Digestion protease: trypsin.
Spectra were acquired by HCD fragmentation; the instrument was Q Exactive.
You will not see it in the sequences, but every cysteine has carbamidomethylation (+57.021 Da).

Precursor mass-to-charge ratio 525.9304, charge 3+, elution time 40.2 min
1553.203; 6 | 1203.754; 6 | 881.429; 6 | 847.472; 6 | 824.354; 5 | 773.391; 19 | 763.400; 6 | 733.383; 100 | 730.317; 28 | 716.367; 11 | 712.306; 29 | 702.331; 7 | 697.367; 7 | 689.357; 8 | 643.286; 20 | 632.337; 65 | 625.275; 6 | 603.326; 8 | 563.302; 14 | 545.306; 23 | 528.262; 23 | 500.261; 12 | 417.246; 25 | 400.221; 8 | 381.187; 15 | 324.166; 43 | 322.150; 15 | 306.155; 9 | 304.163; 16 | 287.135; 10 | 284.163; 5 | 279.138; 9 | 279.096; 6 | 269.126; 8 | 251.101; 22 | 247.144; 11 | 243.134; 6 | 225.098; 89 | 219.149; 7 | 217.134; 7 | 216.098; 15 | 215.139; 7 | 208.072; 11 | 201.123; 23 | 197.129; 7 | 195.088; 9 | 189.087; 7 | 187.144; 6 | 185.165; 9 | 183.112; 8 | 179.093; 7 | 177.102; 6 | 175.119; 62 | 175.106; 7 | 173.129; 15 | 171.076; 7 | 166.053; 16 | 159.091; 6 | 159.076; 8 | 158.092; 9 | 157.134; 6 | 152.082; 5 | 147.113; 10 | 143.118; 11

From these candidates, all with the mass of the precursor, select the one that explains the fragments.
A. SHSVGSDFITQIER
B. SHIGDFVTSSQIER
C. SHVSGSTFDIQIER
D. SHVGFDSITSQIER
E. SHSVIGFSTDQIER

The peptide is SHVGFDSITSQIER (D). Per candidate, the matched b and y ions number 5 for A, 6 for B, 6 for C, 13 for D and 6 for E.

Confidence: 0.99
Annotated peaks: 175.119 = y1 +R; 304.163 = y2 +E; 417.246 = y3 +I; 545.306 = y4 +Q; 632.337 = y5 +S; 733.383 = y6 +T; 225.098 = b2 +SH; 324.166 = b3 +V; 381.187 = b4 +G; 528.262 = b5 +F; 643.286 = b6 +D; 322.150 = b6^2; 730.317 = b7 +S; 158.092 = y1-17; 287.135 = y2-17; 400.221 = y3-17; 716.367 = y6-17; 306.155 = b3-18; 625.275 = b6-18; 712.306 = b7-18; 500.261 = a5; 171.076 = TS-18 internal; 173.129 = SI-28 internal; 183.112 = SI-18 internal; 187.144 = IT-28 internal; 189.087 = TS internal; 197.129 = IT-18 internal; 201.123 = SI internal; 215.139 = IT internal; 216.098 = SQ internal; 243.134 = IE internal